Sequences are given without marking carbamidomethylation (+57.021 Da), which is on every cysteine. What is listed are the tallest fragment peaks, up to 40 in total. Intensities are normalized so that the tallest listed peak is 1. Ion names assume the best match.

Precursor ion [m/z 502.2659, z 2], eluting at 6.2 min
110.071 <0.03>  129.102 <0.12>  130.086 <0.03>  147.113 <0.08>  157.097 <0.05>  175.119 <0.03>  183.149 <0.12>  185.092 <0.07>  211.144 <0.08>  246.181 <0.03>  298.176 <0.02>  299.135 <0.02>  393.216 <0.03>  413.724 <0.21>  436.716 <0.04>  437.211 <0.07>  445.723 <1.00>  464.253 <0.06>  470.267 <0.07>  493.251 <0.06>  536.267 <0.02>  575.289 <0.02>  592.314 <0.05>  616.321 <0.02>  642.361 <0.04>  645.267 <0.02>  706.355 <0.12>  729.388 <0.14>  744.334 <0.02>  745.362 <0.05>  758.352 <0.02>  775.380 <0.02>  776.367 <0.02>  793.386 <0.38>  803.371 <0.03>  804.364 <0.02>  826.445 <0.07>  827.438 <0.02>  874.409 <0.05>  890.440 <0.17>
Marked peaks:
| m/z | ion |
|---|---|
| 147.11 | y1 |
| 246.18 | y2 |
| 393.22 | y3 |
| 464.25 | y4 |
| 592.31 | y5 |
| 706.36 | y6 |
| 793.39 | y7 |
| 890.44 | y8 |
| 445.72 | y8++ |
| 211.14 | b2 |
| 298.18 | b3 |
| 758.35 | b7 |
| 129.10 | y1-H2O |
| 130.09 | y1-NH3 |
| 575.29 | y5-NH3 |
| 642.36 | y6-CH4SO |
| 729.39 | y7-CH4SO |
| 775.38 | y7-H2O |
| 776.37 | y7-NH3 |
| 826.45 | y8-CH4SO |
| 413.72 | y8-CH4SO++ |
| 436.72 | y8-H2O++ |
| 437.21 | y8-NH3++ |
| 183.15 | a2 |
| 470.27 | p-CH4SO++ |
| 157.10 | int(PS-CO) |
| 185.09 | int(PS) |
| 299.14 | int(PSN) |
| 645.27 | int(PSNQAM[Oxidation]) |
Sequence: LPSNQAM[Oxidation]VK [99%]
Share of listed intensity explained: 90%; Bonds covered: 8 of 8

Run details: Sample organism: Scophthalmus maximus. The sample was digested using trypsin. Acquisition: HCD on Q Exactive HF.